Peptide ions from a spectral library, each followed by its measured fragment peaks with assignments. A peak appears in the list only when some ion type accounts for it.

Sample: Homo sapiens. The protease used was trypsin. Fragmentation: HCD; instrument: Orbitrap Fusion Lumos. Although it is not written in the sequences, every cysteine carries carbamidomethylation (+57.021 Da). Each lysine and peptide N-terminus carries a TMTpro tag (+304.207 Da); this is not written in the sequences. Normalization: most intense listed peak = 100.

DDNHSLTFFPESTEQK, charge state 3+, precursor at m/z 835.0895
110.0713 8 Imm-H
120.0809 18 Imm-F
296.1240 33 PES-H2O internal
305.2144 8 whole tag
314.1347 100 PES internal
392.2468 11 a1
393.6890 20 b4^2+
428.1999 23 b5-H2O^2+
437.2053 41 b5^2+
451.3205 47 y1
461.2032 25 FPES internal
484.7420 17 b6-H2O^2+
493.7475 10 b6^2+
535.2663 79 b2
544.2712 20 b7^2+
579.3794 14 y2
608.8000 12 b8-H2O^2+
609.3000 17 b8-H2O^2+ iso1
617.8046 8 b8^2+
649.3123 17 b3
708.4225 9 y3
786.3707 10 b4
809.4703 10 y4
896.5020 14 y5
1025.5444 7 y6
1122.5970 42 y7
Estimated probability: 99%

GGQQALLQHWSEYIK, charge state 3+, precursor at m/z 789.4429
110.0713 50 Imm-H
159.0916 7 Imm-W
266.1245 5 QH internal
296.1504 12 HW-CO internal
305.2146 6 whole tag
324.1455 16 HW internal
362.2361 7 b1
451.3203 81 y1
547.3163 17 b3
564.4047 42 y2
619.3527 41 b9^2+
633.8442 20 y7^2+
675.3749 25 b4
712.3924 19 b10^2+
718.4155 6 a5
727.4680 40 y3
745.4115 5 y9-H2O^2+
746.4121 74 b5
746.9022 6 b11-H2O^2+
755.9081 16 b11^2+
783.7699 12 precursor-NH3^3+
811.4245 12 b12-H2O^2+
820.4295 15 b12^2+
831.5017 8 a6
838.5007 5 y4-H2O
856.5106 25 y4
859.4963 70 b6
901.9620 13 b13^2+
925.5321 5 y5-H2O
943.5427 100 y5
958.5032 5 b14^2+
972.5806 61 b7
1072.6448 5 a8
1100.6388 86 b8
1129.6212 62 y6
1237.6982 7 b9
1266.6813 24 y7
1377.7153 6 y8-NH3
1394.7390 7 y8
Estimated probability: 99%

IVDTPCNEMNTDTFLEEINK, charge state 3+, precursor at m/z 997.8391
305.2143 19 whole tag
418.2989 29 b1
451.3205 48 y1
501.1761 17 PCNE internal
517.3673 23 b2
565.3635 91 y2
632.3944 46 b3
678.4478 38 y3
733.4421 100 b4
807.4902 37 y4
936.5326 38 y5
990.5259 26 b6
1049.6167 29 y6
1104.5684 17 b7
1196.6835 12 y7
1233.6122 43 b8
1364.6532 35 b9
1478.6943 12 b10
Estimated probability: 99%

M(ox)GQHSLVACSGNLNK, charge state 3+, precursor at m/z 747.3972
110.0714 12 Imm-H
225.0979 5 HS internal
305.2142 14 whole tag
387.6982 35 b4^2+
422.2090 55 b5-H2O^2+
431.2142 100 b5^2+
451.3205 39 y1
478.7510 55 b6-H2O^2+
487.7563 55 b6^2+
528.2856 5 b7-H2O^2+
537.2910 36 b7^2+
548.3369 5 y2-NH3
565.3633 52 y2
572.8091 16 b8^2+
573.3322 9 b3-CH4SO
637.3301 23 b3
678.4471 19 y3
710.3906 5 b4-CH4SO
715.8471 6 b11-H2O^2+
774.3898 8 b4
781.8724 4 b12^2+
782.3729 5 b12^2+ iso1
792.4895 12 y4
797.4224 5 b5-CH4SO
849.5120 17 y5
861.4198 4 b5
910.5067 5 b6-CH4SO
919.5179 4 y6-NH3
936.5433 26 y6
974.5051 4 b6
1009.5743 9 b7-CH4SO
1073.5735 7 b7
1079.5502 6 y7-NH3
1096.5732 21 y7
1150.5859 10 y8-NH3
1167.6108 30 y8
1266.6815 8 y9
Estimated probability: 99%

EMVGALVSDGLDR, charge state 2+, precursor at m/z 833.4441
175.1191 38 y1
273.1196 7 y2-NH3
305.2150 5 whole tag
406.2625 4 a1
434.2577 22 b1
443.2249 4 y4-NH3
460.2518 100 y4
537.3019 4 a2
565.2984 19 b2
636.3706 4 a3
645.2846 5 y6-NH3
662.3103 4 y6
664.3663 15 b3
721.3881 8 b4
761.3790 4 y7
792.4250 18 b5
824.4407 9 precursor-H2O^2+
874.4635 5 y8
905.5087 19 b6
945.4993 3 y9
1002.5212 22 y10
1004.5775 14 b7
1101.5876 11 y11
1206.6361 21 b9
1232.6300 22 y12
Estimated probability: 99%

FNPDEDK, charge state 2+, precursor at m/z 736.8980
305.2151 30 whole tag
424.2890 27 a1
451.3215 71 y1
452.2841 59 b1
457.1574 3 PDED internal
538.3323 17 a2
566.3271 72 b2
566.3540 8 y2
663.3801 6 b3
677.3801 7 y3-H2O
695.3913 37 y3
728.3871 18 precursor-NH3^2+
778.4073 38 b4
793.3902 4 y4-NH3
810.4181 12 y4
889.4608 3 y5-H2O
907.4693 100 y5
1004.4881 6 y6-NH3
1021.5147 45 y6
1022.4784 46 b6
Estimated probability: 99%